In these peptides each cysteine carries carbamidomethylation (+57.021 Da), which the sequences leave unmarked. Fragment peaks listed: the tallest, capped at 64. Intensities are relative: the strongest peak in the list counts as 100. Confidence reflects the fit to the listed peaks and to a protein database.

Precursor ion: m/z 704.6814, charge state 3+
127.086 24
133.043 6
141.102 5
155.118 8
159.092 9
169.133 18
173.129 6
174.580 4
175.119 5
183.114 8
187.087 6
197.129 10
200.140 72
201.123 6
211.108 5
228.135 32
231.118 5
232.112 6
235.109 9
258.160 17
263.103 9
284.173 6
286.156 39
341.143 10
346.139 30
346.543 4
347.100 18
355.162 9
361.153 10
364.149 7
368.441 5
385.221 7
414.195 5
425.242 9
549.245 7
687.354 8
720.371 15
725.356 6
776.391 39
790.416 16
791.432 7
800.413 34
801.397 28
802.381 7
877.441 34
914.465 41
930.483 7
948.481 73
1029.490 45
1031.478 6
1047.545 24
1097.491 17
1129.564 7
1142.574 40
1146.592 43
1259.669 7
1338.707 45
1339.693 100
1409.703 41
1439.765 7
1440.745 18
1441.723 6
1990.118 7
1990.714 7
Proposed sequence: NLDACVTPVLDLDSVDTHK - 99%
Chemical formula: C89H146N24O33S
Monoisotopic mass: 2111.0205 Da
Taxon: Trichoplusia ni
Order not shown by the fragments: N1-L2, D3-A4, C5-V6, P8-V9, L12-D16, H18-K19
Identified fragments:
127.086 24 ?
133.043 6 imm. C(cam)
141.102 5 ?
155.118 8 ?
159.092 9 ?
169.133 18 ?
173.129 6 ?
174.580 4 ?
175.119 5 ?
183.114 8 ?
187.087 6 ?
197.129 10 ?
200.140 72 a2
201.123 6 ?
211.108 5 b2-17
228.135 32 b2
231.118 5 ?
232.112 6 ?
235.109 9 ?
258.160 17 ?
263.103 9 ?
284.173 6 y2
286.156 39 ?
341.143 10 ?
346.139 30 ?
346.543 4 ?
347.100 18 ?
355.162 9 ?
361.153 10 int. CVT
364.149 7 ?
368.441 5 ?
385.221 7 y3
414.195 5 b4
425.242 9 int. PVLD
549.245 7 ?
687.354 8 ?
720.371 15 y13^2+
725.356 6 ?
776.391 39 ?
790.416 16 ?
791.432 7 ?
800.413 34 ?
801.397 28 ?
802.381 7 ?
877.441 34 ?
914.465 41 y8
930.483 7 ?
948.481 73 ?
1029.490 45 y9
1031.478 6 ?
1047.545 24 ?
1097.491 17 ?
1129.564 7 ?
1142.574 40 y10
1146.592 43 ?
1259.669 7 ?
1338.707 45 y12
1339.693 100 ?
1409.703 41 ?
1439.765 7 y13
1440.745 18 ?
1441.723 6 ?
1990.118 7 ?
1990.714 7 ?

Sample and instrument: Species listed for the study: Spodoptera frugiperda and Trichoplusia ni. Experimental condition: strain: High Five; material: cells; extract: tryptic peptides, high pH reversed-phase prefractionated; method: MaxQuant Andromeda peak list, HCD FTMS. Digestion protease: trypsin. Charge deconvolution was applied to those fragments whose charge was readable.